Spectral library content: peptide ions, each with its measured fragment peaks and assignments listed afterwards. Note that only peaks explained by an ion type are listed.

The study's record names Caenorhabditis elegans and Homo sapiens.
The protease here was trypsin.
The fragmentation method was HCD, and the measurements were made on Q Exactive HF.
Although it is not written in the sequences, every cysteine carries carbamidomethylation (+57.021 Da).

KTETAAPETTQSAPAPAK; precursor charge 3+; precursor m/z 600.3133
129.103 / 304 = y1-H2O+
130.087 / 110 = y1-NH3+
141.102 / 86 = internal AP-CO
147.113 / 225 = y1+
169.097 / 165 = internal AP
185.092 / 106 = internal TT-H2O
199.108 / 116 = internal PE-CO
203.102 / 67 = internal TT
218.150 / 116 = y2+
227.102 / 231 = internal PE
230.113 / 105 = internal TQ
242.151 / 110 = y5++
297.191 / 62 = y3-H2O+
310.140 / 204 = internal PET-H2O
315.203 / 1000 = y3+
328.151 / 106 = internal PET
337.186 / 84 = internal APAP
373.173 / 55 = internal ETAA
376.210 / 54 = y8-H2O++
386.243 / 81 = y4+
483.293 / 570 = y5+
506.752 / 84 = b10-H2O++
513.267 / 51 = b5-H2O+
531.279 / 103 = b5+
554.330 / 170 = y6+
584.305 / 124 = b6-H2O+
602.315 / 645 = b6+
641.363 / 488 = y7+
752.395 / 156 = y8-NH3+
769.422 / 138 = y8+
828.411 / 208 = b8+
870.474 / 86 = y9+
911.448 / 94 = b9-H2O+
929.457 / 71 = b9+
971.516 / 57 = y10+
Probability: 99%

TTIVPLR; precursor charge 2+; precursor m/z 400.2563
70.066 / 178 = immonium P
72.082 / 188 = immonium V
74.061 / 117 = a1+
86.097 / 1000 = immonium L/I
175.107 / 273 = a2+
175.119 / 206 = y1+
183.149 / 60 = internal PL-CO
185.092 / 122 = b2-H2O+
185.165 / 133 = internal IV-CO
187.145 / 128 = internal TI-CO
197.129 / 77 = internal VP
203.103 / 212 = b2+
211.144 / 59 = internal PL
213.161 / 51 = internal IV
215.139 / 113 = internal TI
298.175 / 98 = b3-H2O+
368.229 / 158 = y3-NH3+
385.256 / 495 = y3+
484.325 / 305 = y4+
597.409 / 402 = y5+
Probability: 95%

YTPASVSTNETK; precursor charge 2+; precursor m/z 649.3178
129.103 / 739 = y1-H2O+
130.087 / 307 = y1-NH3+
136.076 / 758 = immonium Y
147.113 / 746 = y1+
237.124 / 892 = a2+
248.162 / 357 = y2+
256.129 / 455 = internal PAS
265.117 / 283 = b2+
517.264 / 876 = y10++
679.327 / 636 = y6+
778.399 / 307 = y7+
865.427 / 1000 = y8+
936.465 / 693 = y9+
1033.522 / 652 = y10+
1050.485 / 287 = b10+
Probability: 99%

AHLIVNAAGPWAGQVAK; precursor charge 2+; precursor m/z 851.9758
129.102 / 543 = y1-H2O+
130.087 / 210 = y1-NH3+
143.118 / 89 = internal VA-CO
147.113 / 332 = y1+
155.081 / 92 = internal GP
171.113 / 98 = internal VA
181.109 / 92 = a2+
201.123 / 318 = y2-NH3+
209.104 / 894 = b2+
218.150 / 145 = y2+
226.119 / 93 = internal AGP
228.133 / 92 = internal QV
322.187 / 1000 = b3+
435.271 / 158 = b4+
856.463 / 122 = y8+
913.484 / 149 = y9+
984.524 / 142 = y10+
1169.601 / 177 = y12+
1268.665 / 152 = y13+
1381.771 / 108 = y14+
Probability: 99%

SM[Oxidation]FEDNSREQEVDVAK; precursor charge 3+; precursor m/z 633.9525
147.113 / 754 = y1+
171.076 / 778 = b2-CH4SO+
200.140 / 179 = y2-H2O+
201.124 / 107 = y2-NH3+
218.150 / 769 = y2+
235.075 / 836 = b2+
249.124 / 150 = internal FE-CO
277.119 / 179 = internal FE
317.218 / 389 = y3+
432.245 / 153 = y4+
612.619 / 241 = precursor-CH4SO+++
637.821 / 216 = y11++
695.333 / 344 = y12++
751.336 / 96 = y13-NH3++
759.856 / 427 = y13++
833.391 / 1000 = y14++
Probability: 99%

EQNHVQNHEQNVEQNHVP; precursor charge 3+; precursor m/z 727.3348
215.138 / 346 = y2+
240.097 / 423 = b2-H2O+
258.107 / 383 = b2+
471.220 / 367 = internal EQNV
509.210 / 388 = b4+
608.275 / 491 = b5+
670.789 / 393 = b11-H2O++
679.794 / 743 = b11++
720.320 / 439 = b12-H2O++
729.329 / 712 = b12++
784.839 / 391 = b13-H2O++
785.340 / 470 = b13-NH3++
793.853 / 663 = b13++
848.874 / 373 = b14-H2O++
857.878 / 504 = b14++
905.893 / 712 = b15-H2O++
914.902 / 1000 = b15++
Probability: 99%